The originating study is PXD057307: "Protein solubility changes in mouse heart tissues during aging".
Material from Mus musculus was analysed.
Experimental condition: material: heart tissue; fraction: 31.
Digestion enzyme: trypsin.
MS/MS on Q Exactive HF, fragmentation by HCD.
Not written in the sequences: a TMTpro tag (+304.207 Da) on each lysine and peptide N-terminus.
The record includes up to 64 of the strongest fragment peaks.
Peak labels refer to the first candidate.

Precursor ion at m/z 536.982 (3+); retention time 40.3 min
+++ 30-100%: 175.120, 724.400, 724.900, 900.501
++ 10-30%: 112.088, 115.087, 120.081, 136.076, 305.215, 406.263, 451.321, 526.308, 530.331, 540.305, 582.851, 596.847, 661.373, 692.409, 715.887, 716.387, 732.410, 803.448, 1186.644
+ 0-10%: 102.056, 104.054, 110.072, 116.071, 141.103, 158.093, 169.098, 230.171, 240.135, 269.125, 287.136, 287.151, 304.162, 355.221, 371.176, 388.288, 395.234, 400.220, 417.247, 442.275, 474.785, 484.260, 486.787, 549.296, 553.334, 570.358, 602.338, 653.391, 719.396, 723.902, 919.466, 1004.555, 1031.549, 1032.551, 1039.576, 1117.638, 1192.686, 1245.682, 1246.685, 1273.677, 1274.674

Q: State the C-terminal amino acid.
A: The residue is arginine (R).

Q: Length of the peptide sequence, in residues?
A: Its length is 11 residues.

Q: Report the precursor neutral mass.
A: With 1.00728 as the proton mass, (m/z − 1.00728) × 3 = 1607.924 Da.

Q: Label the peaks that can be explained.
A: y1 +R = 175.120; y2 +E = 304.162; y3 +I = 417.247; y4 +L = 530.331; y5 +M = 661.373; y6 +A = 732.410; y7 +A = 803.448; y8 +P = 900.501; y10^2 +FR = 602.338; b1 +T = 406.263; b2 +F = 553.334; b3^2 +R = 355.221; b6^2 +PAA = 474.785; b7^2 +M = 540.305; b8 +L = 1192.686; b8^2 = 596.847; b9^2 +I = 653.391; y1-17 = 158.093; y2-17 = 287.136; y3-17 = 400.220; y9-17 = 1039.576; y10-17 = 1186.644; b3-17 = 692.409; b4-17^2 = 395.234; int PA-28 = 141.103; int PA = 169.098; int PAA = 240.135; int PAAM = 371.176; int PAAML = 484.260; immonium E = 102.056; immonium M = 104.054; immonium R-17 = 112.088; immonium F = 120.081; whole tag = 305.215

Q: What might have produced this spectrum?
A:
1. TFRPAAMLIER [99%]

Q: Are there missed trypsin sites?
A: It has none.

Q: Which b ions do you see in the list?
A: b1, b2, b3, b6, b7, b8 and b9.